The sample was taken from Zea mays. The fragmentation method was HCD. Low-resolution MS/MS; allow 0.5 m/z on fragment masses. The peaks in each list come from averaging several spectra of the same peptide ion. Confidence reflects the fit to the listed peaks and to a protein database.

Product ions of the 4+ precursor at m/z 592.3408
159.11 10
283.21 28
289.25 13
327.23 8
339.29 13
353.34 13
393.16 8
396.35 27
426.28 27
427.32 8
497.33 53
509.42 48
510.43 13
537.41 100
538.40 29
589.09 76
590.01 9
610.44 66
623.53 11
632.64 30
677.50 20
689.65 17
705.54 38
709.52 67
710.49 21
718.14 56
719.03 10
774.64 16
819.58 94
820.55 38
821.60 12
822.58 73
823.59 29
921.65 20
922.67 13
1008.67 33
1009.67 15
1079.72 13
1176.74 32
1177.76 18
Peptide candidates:
  LRGPIPANLGNSPASVLVLAHNR: near certain
Modifications: none | Calculated monoisotopic mass: 2365.3342 Da | Bonds covered: 17 of 22 | Stretches of unproven order: L1-G3, P4-I5, P6-A7, N22-R23
Annotation: y2 289.25, b3 327.23, b7^2+ 353.34, y11^3+ 393.16, a4 396.35, y3 426.28, y3 isotope 427.32, y4 497.33, a5 509.42, b5 537.41, b5 isotope 538.40, y11^2+ 589.09, y5 610.44, y12-H2O^2+ 623.53, y12^2+ 632.64, a7 677.50, y13^2+ 689.65, b7 705.54, y6 709.52, y6 isotope 710.49, y14^2+ 718.14, y15^2+ 774.64, b8 819.58, b8 isotope 820.55, y7 822.58, y7 isotope 823.59, y8 921.65, y8 isotope 922.67, y9 1008.67, y9 isotope 1009.67, y10 1079.72, y11 1176.74, y11 isotope 1177.76